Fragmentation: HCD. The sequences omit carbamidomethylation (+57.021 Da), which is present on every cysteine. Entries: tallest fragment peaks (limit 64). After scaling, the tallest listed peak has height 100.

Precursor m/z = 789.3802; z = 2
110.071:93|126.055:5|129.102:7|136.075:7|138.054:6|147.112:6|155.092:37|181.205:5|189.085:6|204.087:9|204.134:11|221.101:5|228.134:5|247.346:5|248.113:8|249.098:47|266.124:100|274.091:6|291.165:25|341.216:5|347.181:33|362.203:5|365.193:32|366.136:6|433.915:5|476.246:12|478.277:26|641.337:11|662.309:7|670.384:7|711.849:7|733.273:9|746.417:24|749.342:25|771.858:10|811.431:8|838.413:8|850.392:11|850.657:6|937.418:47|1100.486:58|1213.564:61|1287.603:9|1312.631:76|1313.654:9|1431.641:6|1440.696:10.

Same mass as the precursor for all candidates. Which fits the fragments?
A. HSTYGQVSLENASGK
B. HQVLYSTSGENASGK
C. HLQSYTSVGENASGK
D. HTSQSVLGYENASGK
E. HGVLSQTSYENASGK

The answer is B.

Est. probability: 0.99
Peaks accounted for: 110.071: H immonium; 129.102: y1-18; 136.075: Y immonium; 147.112: y1; 189.085: internal ST; 204.134: y2; 228.134: internal QV; 248.113: b2-18; 249.098: b2-17; 266.124: b2; 291.165: y3; 341.216: internal QVL; 347.181: b3-18; 362.203: y4; 365.193: b3; 476.246: y5; 478.277: b4; 641.337: b5; 662.309: y7; 711.849: y14-18^2; 749.342: y8; 850.392: y9; 937.418: y10; 1100.486: y11; 1213.564: y12; 1287.603: b12; 1312.631: y13; 1431.641: b14; 1440.696: y14